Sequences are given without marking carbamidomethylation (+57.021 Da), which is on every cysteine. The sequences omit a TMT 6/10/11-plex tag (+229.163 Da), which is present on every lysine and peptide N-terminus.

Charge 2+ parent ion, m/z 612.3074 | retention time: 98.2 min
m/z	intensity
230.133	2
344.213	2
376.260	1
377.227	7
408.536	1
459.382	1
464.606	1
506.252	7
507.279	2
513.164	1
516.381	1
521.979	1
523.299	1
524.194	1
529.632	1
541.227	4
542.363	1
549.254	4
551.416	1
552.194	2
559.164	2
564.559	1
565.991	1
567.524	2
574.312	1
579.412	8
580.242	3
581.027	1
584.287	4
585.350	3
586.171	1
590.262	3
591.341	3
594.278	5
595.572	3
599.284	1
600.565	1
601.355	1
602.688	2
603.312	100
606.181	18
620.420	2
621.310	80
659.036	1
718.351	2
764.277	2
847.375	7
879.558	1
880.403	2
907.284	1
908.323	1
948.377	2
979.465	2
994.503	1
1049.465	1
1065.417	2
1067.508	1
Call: FEDPETTR
ID confidence: 95%
Molecular formula: C50[13C]4H83N12[15N]O19 | Theoretical neutral mass: 1222.6033 Da | Mass error: -2.5 ppm | Explained intensity: 64% | Precursor neutral mass: 1222.600 Da | Termini: one end was not made by the enzyme | Stretches of unproven order: E2-D3
Matched peaks: 377.23 is b1; 506.25 is y4; 603.31 is y5; 621.31 is b3; 718.35 is b4; 847.38 is b5; 1049.47 is b7

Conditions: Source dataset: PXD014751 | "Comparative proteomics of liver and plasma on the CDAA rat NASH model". Sample source (organism): Rattus norvegicus. Experimental condition: strain: Han Wistar (RjHan:WI); time: 12 weeks on diet; diet: CDAA and CSAA animals mixed in one TMT plex. The protein sample was treated with trypsin for digestion. Instrument: Orbitrap Fusion Lumos; fragmentation: CID.